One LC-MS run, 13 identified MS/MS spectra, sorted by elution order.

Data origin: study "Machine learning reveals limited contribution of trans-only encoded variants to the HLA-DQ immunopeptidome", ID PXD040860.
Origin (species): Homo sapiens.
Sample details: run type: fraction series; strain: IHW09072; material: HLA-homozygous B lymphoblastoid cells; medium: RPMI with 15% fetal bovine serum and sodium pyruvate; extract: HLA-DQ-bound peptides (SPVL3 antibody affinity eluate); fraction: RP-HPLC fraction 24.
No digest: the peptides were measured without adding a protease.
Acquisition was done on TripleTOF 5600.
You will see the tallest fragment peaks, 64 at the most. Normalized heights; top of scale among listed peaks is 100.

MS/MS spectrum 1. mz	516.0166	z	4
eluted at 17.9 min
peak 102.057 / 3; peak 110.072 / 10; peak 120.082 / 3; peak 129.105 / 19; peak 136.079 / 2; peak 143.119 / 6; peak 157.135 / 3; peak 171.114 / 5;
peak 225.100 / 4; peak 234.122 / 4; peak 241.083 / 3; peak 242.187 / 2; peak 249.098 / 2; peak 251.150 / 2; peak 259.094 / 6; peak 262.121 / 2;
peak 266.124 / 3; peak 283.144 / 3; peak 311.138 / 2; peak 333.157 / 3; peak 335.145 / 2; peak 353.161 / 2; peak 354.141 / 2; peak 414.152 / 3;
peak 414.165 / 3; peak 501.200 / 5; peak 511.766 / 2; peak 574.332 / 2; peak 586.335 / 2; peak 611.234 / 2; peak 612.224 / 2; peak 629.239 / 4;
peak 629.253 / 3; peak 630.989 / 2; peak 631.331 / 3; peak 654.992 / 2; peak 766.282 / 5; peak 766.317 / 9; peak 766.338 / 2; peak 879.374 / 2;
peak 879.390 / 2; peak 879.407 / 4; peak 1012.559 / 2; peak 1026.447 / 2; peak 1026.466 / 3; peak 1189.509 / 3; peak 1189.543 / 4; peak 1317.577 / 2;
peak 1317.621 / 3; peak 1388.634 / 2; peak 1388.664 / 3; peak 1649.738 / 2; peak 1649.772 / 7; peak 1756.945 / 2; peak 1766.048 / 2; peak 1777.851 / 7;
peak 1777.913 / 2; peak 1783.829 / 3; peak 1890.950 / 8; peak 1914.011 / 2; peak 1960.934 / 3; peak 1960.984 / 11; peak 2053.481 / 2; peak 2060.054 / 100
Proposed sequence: VALKNFAKYFLHQSHEE, firm, 99%
Taxon: Homo sapiens | Residues the ladder does not order: V1-A2, N5-F6, H15-E16
Marked peaks:
110.072 → imm. H
766.317 → y6
1890.950 → y15
1649.772 → y13
1777.851 → y14
259.094 → y2-H2O
143.119 → a2
171.114 → b2
501.200 → y4
1189.543 → y9
333.157 → internal NFA
1026.466 → y8
629.253 → y5
120.082 → imm. F
1317.621 → y10
631.331 → y15+++ isotope
414.165 → y3
1388.664 → y11
102.057 → imm. E
611.234 → y5-H2O
879.390 → y7
612.224 → y5-NH3
335.145 → internal HQS-H2O
630.989 → y15+++
511.766 → precursor-NH3++++
354.141 → internal SHE
353.161 → internal HQS
1914.011 → b16

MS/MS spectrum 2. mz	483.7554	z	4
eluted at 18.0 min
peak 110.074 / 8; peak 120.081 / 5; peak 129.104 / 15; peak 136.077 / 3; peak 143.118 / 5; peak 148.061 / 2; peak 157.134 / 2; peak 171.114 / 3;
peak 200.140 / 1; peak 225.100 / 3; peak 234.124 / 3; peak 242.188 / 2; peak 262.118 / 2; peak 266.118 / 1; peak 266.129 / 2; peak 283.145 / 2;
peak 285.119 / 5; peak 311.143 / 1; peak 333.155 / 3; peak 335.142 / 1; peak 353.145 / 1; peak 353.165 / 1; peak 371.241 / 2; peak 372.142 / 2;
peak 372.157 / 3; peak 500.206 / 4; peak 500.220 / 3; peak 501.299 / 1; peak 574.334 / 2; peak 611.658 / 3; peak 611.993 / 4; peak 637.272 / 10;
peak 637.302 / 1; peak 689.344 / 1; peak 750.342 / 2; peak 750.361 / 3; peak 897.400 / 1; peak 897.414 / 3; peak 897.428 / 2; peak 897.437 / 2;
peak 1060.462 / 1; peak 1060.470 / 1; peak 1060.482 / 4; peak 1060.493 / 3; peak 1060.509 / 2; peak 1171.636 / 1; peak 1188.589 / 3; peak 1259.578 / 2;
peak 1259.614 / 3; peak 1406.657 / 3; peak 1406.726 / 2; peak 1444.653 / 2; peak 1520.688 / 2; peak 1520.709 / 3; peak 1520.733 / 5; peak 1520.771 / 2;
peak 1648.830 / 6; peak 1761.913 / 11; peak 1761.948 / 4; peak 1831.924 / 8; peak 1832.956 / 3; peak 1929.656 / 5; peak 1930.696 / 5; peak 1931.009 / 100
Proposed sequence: VALKNFAKYFLHQSHE, firm, 99%
Taxon: Homo sapiens | Residues the ladder does not order: N5-F6
Marked peaks:
1761.913 → y14
637.272 → y5
110.074 → imm. H
1648.830 → y13
1520.733 → y12
143.118 → a2
120.081 → imm. F
285.119 → y2
1060.482 → y8
611.993 → y15+++ isotope
500.206 → y4
372.157 → y3
136.077 → imm. Y
750.361 → y6
171.114 → b2
1188.589 → y9
333.155 → internal NFA
611.658 → y15+++
1259.614 → y10
1832.956 → y15
897.428 → y7
148.061 → y1

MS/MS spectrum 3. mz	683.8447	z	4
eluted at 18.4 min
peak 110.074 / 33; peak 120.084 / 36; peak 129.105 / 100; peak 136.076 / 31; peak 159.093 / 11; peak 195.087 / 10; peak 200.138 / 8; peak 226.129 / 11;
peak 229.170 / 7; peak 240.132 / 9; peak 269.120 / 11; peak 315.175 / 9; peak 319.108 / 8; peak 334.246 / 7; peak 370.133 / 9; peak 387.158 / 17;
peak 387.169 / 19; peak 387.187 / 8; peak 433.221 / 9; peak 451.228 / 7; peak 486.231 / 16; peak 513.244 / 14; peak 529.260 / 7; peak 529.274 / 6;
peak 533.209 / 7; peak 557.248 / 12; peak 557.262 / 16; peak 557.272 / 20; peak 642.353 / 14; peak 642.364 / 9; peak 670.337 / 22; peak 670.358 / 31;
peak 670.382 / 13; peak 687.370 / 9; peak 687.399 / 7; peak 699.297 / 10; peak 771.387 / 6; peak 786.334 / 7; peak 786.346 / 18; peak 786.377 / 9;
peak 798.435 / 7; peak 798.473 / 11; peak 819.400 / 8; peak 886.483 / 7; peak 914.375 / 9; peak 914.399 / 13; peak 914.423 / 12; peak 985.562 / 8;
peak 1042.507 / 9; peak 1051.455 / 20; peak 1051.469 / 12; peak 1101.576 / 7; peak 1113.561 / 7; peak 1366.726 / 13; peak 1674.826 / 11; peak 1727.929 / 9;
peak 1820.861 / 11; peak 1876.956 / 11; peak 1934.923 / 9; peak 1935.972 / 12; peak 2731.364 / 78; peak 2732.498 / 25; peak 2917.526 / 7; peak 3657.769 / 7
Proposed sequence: RDDVALKNFAKYFLHQSHEERE, firm, 99%
Taxon: Homo sapiens | Residues the ladder does not order: R1-D3, F9-L14, H18-E19, E20-E22
Marked peaks:
110.074 → imm. H
136.076 → imm. Y
670.358 → b6
557.272 → b5
1051.455 → y8
387.158 → b3
486.231 → b4
642.353 → a6
914.399 → y7
1820.861 → y14
699.297 → y5
1934.923 → y15
1042.507 → b9-NH3
433.221 → y3
370.133 → b3-NH3
786.334 → y6
1113.561 → b10-NH3
798.435 → b7
529.274 → a5

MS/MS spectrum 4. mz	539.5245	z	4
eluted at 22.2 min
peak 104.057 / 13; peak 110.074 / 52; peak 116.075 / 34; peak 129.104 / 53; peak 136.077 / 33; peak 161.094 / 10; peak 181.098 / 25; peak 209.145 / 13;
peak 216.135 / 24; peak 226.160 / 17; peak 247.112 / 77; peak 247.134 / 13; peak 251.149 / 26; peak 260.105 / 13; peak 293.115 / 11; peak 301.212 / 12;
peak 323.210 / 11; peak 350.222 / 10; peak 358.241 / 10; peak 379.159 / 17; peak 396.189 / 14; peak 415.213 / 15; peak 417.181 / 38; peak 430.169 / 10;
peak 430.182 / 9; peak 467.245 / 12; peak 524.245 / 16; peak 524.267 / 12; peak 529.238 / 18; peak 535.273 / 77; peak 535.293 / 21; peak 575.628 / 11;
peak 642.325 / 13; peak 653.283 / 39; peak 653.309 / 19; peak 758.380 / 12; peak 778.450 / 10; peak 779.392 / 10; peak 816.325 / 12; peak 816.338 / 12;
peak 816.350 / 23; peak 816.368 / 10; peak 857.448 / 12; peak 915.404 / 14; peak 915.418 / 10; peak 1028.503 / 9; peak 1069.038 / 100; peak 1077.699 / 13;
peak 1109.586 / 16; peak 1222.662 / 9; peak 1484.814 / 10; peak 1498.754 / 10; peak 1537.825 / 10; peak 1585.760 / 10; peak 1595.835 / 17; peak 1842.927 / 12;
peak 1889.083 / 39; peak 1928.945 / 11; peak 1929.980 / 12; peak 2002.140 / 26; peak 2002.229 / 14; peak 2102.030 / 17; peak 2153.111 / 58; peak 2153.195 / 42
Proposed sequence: QPSTQEYVLHVYEHLSKP, good, 90%
Taxon: Homo sapiens | Residues the ladder does not order: Q1-P2, T4-E6, Y7-V8, H10-K17
Marked peaks:
535.273 → precursor-NH3++++
110.074 → imm. H
653.283 → b6-H2O
116.075 → y1
136.077 → imm. Y
816.350 → b7-H2O
529.238 → internal HVYE
1595.835 → y13-H2O
226.160 → y2-H2O
1109.586 → y9
524.245 → b5-H2O
396.189 → b4-H2O
1929.980 → y16
1842.927 → y15
915.418 → b8-H2O
350.222 → internal VLH
1484.814 → y12
779.392 → b13-NH3++
1028.503 → b9-H2O
430.182 → internal YEH
1222.662 → y10

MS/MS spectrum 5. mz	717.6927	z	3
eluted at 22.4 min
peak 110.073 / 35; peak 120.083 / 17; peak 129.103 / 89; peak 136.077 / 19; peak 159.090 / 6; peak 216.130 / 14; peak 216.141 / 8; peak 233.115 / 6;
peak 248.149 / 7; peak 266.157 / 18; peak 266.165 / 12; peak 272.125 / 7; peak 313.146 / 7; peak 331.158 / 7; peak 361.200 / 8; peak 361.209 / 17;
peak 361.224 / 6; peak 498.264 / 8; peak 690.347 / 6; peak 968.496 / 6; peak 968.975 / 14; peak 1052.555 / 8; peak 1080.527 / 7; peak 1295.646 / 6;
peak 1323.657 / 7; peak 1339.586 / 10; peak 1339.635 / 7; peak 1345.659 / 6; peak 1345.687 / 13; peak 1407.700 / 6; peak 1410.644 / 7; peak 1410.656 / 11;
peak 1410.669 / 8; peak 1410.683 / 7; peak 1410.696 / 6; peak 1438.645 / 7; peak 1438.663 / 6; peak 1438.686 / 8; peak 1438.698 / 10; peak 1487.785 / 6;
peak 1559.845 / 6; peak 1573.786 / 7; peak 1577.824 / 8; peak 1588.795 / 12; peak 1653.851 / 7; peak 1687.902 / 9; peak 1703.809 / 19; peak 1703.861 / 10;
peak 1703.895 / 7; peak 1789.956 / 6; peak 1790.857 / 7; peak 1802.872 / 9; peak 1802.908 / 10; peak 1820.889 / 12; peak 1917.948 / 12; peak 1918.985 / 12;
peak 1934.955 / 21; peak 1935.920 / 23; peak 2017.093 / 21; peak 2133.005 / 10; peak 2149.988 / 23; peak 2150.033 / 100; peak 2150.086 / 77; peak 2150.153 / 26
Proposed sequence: SKDNEGSWFRSLFVHKVD, good, 90%
Taxon: Homo sapiens | Residues the ladder does not order: S1-K2, N4-E5, G6-L12, F13-V14, V17-D18
Marked peaks:
110.073 → imm. H
1935.920 → y16
120.083 → imm. F
361.209 → y3
216.130 → b2
1820.889 → y15
1918.985 → b16
1917.948 → y16-H2O
1802.908 → y15-H2O
498.264 → y4
1577.824 → y13
1790.857 → b15
331.158 → b3
313.146 → b3-H2O
1653.851 → b14
1407.700 → b12
968.496 → y16++
233.115 → y2
1559.845 → y13-H2O
159.090 → imm. W

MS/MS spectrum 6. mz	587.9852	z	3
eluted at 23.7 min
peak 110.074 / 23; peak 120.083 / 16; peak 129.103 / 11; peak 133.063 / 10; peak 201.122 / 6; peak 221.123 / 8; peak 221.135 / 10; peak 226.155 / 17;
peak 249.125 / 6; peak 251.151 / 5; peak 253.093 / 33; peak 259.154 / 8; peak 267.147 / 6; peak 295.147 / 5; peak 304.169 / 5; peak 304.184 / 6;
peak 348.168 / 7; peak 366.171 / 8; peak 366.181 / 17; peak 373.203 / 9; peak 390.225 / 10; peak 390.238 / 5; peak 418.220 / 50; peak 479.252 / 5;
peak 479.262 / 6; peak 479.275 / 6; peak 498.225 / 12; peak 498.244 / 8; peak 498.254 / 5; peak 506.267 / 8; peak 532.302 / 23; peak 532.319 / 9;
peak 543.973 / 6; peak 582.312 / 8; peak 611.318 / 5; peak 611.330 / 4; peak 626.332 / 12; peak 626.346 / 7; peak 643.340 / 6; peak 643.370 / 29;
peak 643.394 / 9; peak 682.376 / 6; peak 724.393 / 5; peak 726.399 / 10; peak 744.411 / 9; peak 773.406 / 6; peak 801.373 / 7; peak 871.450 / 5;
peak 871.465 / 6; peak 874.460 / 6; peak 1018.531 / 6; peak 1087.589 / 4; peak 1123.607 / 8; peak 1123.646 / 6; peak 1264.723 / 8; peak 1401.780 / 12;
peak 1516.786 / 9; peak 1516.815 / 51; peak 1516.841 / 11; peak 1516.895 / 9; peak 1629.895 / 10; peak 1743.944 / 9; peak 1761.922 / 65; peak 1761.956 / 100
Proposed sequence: RFNPKTFFILHDIN, firm, 99%
Taxon: Homo sapiens | Residues the ladder does not order: R1-F2, P4-K5
Marked peaks:
1761.956 → precursor
1516.815 → b12
418.220 → b3
643.370 → b5
110.074 → imm. H
366.181 → internal LHD
120.083 → imm. F
498.225 → y4
1401.780 → b11
133.063 → y1
726.399 → b6-H2O
390.225 → a3
1629.895 → b13
744.411 → b6
498.244 → b4-NH3
582.312 → precursor-NH3+++
1264.723 → b10
626.346 → b5-NH3
871.465 → y7
479.262 → internal ILHD
874.460 → b7-NH3
304.184 → b2
1018.531 → y8
724.393 → y6
611.318 → y5

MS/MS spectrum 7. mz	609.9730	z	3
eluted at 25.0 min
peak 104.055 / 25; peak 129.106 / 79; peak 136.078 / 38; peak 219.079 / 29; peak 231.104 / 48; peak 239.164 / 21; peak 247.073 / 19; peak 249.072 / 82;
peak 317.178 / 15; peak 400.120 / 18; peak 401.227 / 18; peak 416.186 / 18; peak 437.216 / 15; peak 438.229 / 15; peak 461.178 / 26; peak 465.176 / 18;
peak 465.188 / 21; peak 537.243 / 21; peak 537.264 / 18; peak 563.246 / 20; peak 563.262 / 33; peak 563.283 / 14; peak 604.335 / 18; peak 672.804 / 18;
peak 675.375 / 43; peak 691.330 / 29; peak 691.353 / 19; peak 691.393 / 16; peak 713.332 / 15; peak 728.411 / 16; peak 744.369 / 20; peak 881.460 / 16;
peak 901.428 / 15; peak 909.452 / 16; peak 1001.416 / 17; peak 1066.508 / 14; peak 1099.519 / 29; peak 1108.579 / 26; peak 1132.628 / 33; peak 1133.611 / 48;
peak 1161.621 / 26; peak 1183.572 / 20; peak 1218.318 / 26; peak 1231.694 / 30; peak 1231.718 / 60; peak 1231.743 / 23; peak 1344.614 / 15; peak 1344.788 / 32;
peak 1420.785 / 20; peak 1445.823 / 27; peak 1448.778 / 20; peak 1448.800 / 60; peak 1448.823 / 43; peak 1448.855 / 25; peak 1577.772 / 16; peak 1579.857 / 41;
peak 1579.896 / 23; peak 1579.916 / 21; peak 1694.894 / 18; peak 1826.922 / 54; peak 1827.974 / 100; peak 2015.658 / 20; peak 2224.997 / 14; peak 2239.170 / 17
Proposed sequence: GRDSFKAFAKALGVMDD, firm, 99%
Taxon: Homo sapiens | Residues the ladder does not order: G1-S4, A9-K10, A11-G13
Marked peaks:
249.072 → y2
1448.800 → b14
675.375 → b13++
1579.857 → b15
563.262 → b5
461.178 → y4-H2O
1161.621 → b11-H2O
1108.579 → b10
104.055 → imm. M
744.369 → b7-H2O
691.353 → b6
1694.894 → b16
401.227 → internal LGVM
416.186 → b4
909.452 → b8
881.460 → a8
901.428 → y9-H2O
1066.508 → y10

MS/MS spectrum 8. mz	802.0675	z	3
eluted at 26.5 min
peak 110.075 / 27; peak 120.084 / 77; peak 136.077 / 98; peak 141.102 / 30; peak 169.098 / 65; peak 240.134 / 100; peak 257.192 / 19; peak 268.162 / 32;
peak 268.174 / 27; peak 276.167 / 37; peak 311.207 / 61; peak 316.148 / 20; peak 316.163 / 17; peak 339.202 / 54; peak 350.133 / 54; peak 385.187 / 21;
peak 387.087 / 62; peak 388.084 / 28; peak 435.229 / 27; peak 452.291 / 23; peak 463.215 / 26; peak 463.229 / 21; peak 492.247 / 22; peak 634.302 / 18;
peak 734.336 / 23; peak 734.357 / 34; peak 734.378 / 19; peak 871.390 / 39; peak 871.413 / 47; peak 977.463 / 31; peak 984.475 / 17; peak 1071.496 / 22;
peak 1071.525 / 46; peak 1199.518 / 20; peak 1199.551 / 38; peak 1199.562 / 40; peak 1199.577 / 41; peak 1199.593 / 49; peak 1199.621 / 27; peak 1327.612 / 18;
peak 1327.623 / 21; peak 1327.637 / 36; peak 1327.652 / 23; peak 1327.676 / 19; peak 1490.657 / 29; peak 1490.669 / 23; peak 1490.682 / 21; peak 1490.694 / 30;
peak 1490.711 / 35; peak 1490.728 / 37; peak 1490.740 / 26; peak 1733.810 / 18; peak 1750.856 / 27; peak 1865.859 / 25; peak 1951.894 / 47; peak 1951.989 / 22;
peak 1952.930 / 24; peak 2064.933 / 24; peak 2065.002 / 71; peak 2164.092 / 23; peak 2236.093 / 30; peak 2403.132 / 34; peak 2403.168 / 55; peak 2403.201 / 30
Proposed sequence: APAVISDFIYQGASLHNQTDRT, firm, 99%
Taxon: Homo sapiens | Residues the ladder does not order: A1-P2, F8-I9, G12-A13, N17-Q18, T19-D20, R21-T22
Marked peaks:
240.134 → b3
136.077 → imm. Y
169.098 → b2
311.207 → a4
350.133 → internal SDF
339.202 → b4
871.413 → y7
1071.525 → y9
1199.577 → y11
276.167 → y2
1327.637 → y12
268.162 → internal PAV
2236.093 → y20
141.102 → a2
1490.694 → y13
1750.856 → y15
463.215 → internal ISDF
1865.859 → y16
1952.930 → y17
734.336 → y6
452.291 → b5
492.247 → y4
316.148 → internal ISD
1733.810 → y15-NH3
984.475 → y8

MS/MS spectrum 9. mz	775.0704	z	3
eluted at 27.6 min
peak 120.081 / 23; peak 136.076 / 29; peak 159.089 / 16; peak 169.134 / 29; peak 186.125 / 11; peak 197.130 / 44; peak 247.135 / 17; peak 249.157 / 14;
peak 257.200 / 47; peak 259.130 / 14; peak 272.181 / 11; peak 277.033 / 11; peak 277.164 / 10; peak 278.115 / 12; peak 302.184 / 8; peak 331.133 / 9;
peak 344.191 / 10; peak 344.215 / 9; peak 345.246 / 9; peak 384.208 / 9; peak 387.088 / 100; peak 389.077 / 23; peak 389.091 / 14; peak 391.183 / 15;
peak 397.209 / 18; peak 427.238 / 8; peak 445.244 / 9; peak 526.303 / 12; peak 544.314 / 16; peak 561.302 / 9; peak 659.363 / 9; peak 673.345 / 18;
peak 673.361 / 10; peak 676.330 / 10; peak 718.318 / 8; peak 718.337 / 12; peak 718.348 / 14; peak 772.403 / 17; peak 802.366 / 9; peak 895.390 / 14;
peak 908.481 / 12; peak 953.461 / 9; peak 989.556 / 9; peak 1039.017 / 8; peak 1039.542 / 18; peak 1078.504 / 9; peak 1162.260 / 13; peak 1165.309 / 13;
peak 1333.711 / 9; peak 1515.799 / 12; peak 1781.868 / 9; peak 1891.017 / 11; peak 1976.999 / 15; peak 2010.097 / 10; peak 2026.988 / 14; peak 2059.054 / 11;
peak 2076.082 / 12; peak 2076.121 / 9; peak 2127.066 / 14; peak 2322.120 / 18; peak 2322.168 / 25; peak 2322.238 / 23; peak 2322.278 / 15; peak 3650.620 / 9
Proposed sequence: VPVFTVEVKNYGVKNSEWID, good, 90%
Taxon: Homo sapiens | Residues the ladder does not order: V1-P2, V3-T5, V6-E7, V8-G12, V13-E17, I19-D20
Marked peaks:
197.130 → b2
169.134 → a2
136.076 → imm. Y
120.081 → imm. F
772.403 → b7
247.135 → y2
159.089 → imm. W
544.314 → b5
2127.066 → y18
718.348 → y12-NH3++
526.303 → b5-H2O
2059.054 → b18-H2O
1891.017 → b17
344.191 → internal PVF
673.361 → internal PVFTVE
445.244 → internal PVFT
1333.711 → b12
1039.017 → b18++

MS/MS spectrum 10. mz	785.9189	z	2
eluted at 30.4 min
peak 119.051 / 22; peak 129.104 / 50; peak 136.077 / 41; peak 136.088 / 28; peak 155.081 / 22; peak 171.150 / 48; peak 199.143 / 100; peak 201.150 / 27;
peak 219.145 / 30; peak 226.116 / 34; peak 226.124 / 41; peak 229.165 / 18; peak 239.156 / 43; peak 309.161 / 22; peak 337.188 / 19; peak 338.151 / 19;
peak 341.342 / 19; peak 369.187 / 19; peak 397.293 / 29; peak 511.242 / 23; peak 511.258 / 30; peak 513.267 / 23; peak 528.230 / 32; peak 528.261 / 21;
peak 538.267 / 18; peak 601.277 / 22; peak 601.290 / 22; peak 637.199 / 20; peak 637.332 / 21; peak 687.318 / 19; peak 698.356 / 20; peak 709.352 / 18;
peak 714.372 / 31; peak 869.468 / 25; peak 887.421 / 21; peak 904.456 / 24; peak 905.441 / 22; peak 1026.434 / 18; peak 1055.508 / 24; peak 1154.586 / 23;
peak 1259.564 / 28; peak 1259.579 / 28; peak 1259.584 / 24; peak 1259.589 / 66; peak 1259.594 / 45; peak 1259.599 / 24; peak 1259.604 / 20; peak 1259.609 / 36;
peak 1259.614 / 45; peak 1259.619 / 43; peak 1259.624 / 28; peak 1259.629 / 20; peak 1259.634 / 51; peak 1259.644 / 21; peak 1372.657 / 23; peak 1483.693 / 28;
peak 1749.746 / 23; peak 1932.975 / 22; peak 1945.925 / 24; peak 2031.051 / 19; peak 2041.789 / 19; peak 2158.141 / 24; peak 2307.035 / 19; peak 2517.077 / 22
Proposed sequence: VVLPAWYTLHGEVS, good, 90%
Taxon: Homo sapiens | Residues the ladder does not order: P4-W6, Y7-L9, H10-S14
Marked peaks:
199.143 → b2
171.150 → a2
136.077 → imm. Y
528.230 → y5
1372.657 → y12
905.441 → y8
887.421 → y8-H2O
1259.604 → y11

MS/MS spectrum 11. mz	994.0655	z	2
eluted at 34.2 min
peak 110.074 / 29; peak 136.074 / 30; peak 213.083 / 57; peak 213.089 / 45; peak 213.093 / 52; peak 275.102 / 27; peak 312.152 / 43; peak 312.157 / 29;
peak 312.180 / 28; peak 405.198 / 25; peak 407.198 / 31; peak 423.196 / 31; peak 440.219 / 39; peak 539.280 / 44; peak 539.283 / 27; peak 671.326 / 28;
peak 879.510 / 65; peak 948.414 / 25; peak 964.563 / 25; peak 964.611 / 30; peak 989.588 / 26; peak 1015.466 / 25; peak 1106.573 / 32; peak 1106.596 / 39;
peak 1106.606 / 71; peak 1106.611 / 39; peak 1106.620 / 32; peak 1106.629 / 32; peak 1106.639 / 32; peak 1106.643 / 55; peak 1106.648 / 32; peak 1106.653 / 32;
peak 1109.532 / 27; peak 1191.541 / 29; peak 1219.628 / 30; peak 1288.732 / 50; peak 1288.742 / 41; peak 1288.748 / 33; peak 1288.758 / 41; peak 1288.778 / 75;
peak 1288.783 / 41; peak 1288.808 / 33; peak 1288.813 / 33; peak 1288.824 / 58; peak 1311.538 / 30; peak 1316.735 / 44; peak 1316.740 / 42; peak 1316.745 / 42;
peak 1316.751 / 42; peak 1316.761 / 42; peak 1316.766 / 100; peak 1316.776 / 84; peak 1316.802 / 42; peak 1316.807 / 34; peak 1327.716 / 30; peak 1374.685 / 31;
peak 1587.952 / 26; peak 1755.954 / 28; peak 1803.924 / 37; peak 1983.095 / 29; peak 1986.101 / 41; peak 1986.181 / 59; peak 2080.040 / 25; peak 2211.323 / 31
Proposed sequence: APRDGVIIGLNPLPDVQVN, good, 85%
Taxon: Homo sapiens | Residues the ladder does not order: A1-D4, G5-G9, L10-N11, P12-L13, P14-Q17, V18-N19
Marked peaks:
1316.766 → b13
879.510 → b9
1288.758 → a13
440.219 → b4
1106.629 → b11
423.196 → b4-NH3
671.326 → y6
1755.954 → b17

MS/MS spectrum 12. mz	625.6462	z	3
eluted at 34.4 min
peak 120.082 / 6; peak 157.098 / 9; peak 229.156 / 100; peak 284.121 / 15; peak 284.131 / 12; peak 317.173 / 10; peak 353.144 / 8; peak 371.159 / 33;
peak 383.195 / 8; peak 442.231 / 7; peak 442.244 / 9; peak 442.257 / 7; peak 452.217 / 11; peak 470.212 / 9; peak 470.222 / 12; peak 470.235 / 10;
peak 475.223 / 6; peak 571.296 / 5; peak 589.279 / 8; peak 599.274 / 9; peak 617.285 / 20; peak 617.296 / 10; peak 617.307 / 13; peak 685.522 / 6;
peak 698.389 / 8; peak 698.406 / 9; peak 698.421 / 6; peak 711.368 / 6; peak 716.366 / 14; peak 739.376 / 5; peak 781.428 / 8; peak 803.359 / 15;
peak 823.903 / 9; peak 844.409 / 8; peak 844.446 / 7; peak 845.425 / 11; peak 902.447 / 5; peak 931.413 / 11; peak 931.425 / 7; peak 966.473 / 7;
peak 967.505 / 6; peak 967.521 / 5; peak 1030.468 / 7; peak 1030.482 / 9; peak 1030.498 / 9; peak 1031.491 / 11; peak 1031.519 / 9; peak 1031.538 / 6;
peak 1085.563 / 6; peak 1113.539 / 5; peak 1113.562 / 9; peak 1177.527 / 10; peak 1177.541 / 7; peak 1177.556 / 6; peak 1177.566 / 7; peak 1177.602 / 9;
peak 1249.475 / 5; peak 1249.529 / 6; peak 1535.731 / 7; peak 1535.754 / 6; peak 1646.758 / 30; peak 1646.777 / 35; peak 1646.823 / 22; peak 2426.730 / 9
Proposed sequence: SPADVFVQWM[Oxidation]QRGQPL, firm, 99%
Taxon: Homo sapiens | Residues the ladder does not order: S1-D4, Q11-Q14, P15-L16
Marked peaks:
229.156 → y2
1646.777 → b14
371.159 → b4
284.121 → internal PAD
716.366 → b7
470.222 → b5
1031.491 → b9 isotope
452.217 → b5-H2O
845.425 → y7
617.296 → b6
1030.498 → b9
157.098 → a2
823.903 → b14++
1031.519 → y8
599.274 → b6-H2O
781.428 → y7-CH4SO
844.409 → b8
383.195 → internal PADV
353.144 → b4-H2O
698.389 → y6
442.231 → a5
1177.541 → b10
120.082 → imm. F
1113.539 → b10-CH4SO
967.521 → y8-CH4SO

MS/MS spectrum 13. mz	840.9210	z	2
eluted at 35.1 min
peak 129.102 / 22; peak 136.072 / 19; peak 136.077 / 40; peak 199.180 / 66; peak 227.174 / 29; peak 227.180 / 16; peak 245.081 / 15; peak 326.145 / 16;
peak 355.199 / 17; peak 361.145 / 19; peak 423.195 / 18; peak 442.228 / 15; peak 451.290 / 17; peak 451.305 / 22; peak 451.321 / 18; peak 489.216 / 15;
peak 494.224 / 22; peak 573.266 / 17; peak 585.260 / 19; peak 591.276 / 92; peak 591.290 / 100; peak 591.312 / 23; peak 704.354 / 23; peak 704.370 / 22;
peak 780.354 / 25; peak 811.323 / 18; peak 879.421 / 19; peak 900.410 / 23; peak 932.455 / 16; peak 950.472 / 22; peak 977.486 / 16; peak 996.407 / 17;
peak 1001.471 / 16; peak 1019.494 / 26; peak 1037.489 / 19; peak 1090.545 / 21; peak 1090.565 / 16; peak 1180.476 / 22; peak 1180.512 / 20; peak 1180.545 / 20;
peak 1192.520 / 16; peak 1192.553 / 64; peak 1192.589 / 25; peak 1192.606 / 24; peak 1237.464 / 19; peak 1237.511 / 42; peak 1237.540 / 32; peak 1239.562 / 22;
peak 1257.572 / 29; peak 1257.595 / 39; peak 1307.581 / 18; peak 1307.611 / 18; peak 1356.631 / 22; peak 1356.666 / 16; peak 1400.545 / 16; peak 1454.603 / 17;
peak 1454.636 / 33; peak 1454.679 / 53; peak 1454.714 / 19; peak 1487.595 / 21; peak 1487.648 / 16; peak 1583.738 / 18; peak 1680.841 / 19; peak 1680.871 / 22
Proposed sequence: LIFDPNNYLPKESM, good, 90%
Taxon: Homo sapiens | Residues the ladder does not order: P5-Y8, K11-M14
Marked peaks:
591.276 → y5
199.180 → a2
1192.553 → y10
1454.679 → y12
136.077 → imm. Y
227.174 → b2
704.370 → y6
494.224 → y4
1680.841 → precursor
1307.581 → y11
573.266 → y5-H2O
355.199 → internal PKE
326.145 → internal PNN
977.486 → b8
1090.565 → b9
442.228 → internal PKES